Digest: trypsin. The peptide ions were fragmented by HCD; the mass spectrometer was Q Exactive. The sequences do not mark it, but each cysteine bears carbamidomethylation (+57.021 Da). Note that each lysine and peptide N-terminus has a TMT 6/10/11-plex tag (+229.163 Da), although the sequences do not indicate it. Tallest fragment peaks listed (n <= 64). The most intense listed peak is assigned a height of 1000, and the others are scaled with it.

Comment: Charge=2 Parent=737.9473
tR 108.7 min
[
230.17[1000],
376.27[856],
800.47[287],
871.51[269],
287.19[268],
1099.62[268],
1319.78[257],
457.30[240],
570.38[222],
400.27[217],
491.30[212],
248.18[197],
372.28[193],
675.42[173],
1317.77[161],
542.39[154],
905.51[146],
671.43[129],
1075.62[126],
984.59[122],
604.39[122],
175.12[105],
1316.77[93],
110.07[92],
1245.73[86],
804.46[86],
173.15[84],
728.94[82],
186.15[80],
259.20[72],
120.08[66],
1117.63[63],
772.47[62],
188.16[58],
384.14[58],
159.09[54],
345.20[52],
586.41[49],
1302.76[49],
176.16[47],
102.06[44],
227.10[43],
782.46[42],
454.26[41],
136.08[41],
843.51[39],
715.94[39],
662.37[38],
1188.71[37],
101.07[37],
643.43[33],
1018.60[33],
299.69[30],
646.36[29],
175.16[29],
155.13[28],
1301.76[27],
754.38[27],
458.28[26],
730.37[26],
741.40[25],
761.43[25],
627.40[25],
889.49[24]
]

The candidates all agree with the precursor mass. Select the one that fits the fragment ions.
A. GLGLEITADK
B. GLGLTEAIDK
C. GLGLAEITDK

Best fit: B
b and y ions matched in the spectrum: 12 for A, 18 for B and 12 for C.

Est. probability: 99%
Ions assigned:
- 230.17: cleaved tag
- 376.27: y1
- 800.47: b6
- 871.51: b7
- 287.19: b1
- 1099.62: b9
- 457.30: b3
- 570.38: b4
- 400.27: b2
- 491.30: y2
- 372.28: a2
- 675.42: y4
- 542.39: a4
- 905.51: y6
- 671.43: b5
- 1075.62: y8
- 984.59: b8
- 604.39: y3
- 804.46: y5
- 728.94: prec-H2O++
- 259.20: a1
- 772.47: a6
- 102.06: Imm-E
- 782.46: b6-H2O
- 843.51: a7
- 1188.71: y9
- 643.43: a5
- 1018.60: y7